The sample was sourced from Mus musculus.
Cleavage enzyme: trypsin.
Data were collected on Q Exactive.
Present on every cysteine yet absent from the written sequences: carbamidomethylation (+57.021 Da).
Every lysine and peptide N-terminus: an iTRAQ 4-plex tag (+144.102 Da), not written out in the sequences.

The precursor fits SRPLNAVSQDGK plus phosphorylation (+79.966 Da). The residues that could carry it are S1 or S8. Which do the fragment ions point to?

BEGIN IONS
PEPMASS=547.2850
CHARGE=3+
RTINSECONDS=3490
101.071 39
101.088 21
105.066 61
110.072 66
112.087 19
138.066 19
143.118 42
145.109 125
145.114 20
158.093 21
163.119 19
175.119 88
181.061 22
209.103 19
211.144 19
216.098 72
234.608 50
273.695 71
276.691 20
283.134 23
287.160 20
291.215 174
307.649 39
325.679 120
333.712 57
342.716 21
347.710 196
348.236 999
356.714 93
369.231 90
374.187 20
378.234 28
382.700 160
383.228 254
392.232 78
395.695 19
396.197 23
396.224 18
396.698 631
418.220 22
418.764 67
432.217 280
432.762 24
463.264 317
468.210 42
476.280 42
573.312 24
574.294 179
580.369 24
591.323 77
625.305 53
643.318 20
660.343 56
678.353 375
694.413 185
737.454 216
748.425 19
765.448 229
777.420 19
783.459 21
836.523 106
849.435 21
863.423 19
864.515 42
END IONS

The modification resides on S1; written in full, S(ph)RPLNAVSQDGK. Localization to S1 is in line with b5²⁺ at 396.698, b6²⁺ at 432.217 and b4 at 678.353; localization to S8 is not.

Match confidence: 0.99
Fragment ions:
m/z 101.071: immonium Q
m/z 112.087: immonium R-NH3
m/z 145.109: intact tag
m/z 211.144: int PL
m/z 216.098: int SQ
m/z 234.608: b2²⁺
m/z 283.134: b3²⁺
m/z 287.160: y4-H2O²⁺
m/z 291.215: y1
m/z 347.710: b5-H3PO4²⁺
m/z 348.236: y2
m/z 383.228: b6-H3PO4²⁺
m/z 396.224: int PLNA
m/z 396.698: b5²⁺
m/z 432.217: b6²⁺
m/z 432.762: b7-H3PO4²⁺
m/z 463.264: y3
m/z 468.210: b2
m/z 476.280: b8-H3PO4²⁺
m/z 573.312: y4-H2O
m/z 574.294: y4-NH3
m/z 580.369: b4-H3PO4
m/z 591.323: y4
m/z 678.353: b4
m/z 694.413: b5-H3PO4
m/z 765.448: b6-H3PO4
m/z 777.420: y6
m/z 863.423: b6
m/z 864.515: b7-H3PO4